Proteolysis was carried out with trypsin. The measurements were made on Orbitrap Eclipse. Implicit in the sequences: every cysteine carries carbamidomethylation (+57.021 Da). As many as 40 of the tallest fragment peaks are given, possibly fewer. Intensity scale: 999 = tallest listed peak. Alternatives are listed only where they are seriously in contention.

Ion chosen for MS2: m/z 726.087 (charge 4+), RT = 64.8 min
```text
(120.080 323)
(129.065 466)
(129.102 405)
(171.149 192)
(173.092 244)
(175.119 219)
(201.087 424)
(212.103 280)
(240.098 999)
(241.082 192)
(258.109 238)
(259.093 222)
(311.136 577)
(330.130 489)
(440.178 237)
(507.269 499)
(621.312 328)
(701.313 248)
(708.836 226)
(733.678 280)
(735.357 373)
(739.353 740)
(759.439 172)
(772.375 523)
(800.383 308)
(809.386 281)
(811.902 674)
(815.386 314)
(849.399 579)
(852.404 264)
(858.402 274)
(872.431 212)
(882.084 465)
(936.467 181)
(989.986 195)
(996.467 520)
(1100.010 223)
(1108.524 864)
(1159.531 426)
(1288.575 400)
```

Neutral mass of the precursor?
2900.319 Da. Working: subtract the proton mass 1.00728 from the m/z, then multiply by 4.

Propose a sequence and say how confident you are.
EQAEEVGGDDKEVVKEYFNNNGFQR (prob. 0.99)

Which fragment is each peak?
240.098	b2-H2O+
1108.524	y19++
739.353	y19+++
849.399	y7+
311.136	b3-H2O+
772.375	y20+++
996.467	y8+
507.269	y4+
330.130	internal AEE
882.084	y23+++
1159.531	y9+
201.087	internal AE
1288.575	y10+
735.357	y6+
621.312	y5+
120.080	imm(F)
815.386	y21+++
858.402	y22+++
173.092	internal AE-CO
258.109	b2+
440.178	b4-H2O+
708.836	y11++
1100.010	y19-NH3++
259.093	internal EE
175.119	y1+
872.431	y14++
241.082	b2-NH3+
936.467	y15++

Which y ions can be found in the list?
y1, y4, y5, y6, y7, y8, y9, y10, y11, y14, y15, y19, y20, y21, y22 and y23.

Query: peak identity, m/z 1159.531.
The ion at m/z 1159.531 is y9+, corresponding to the last 9 residues (YFNNNGFQR), charge 1+.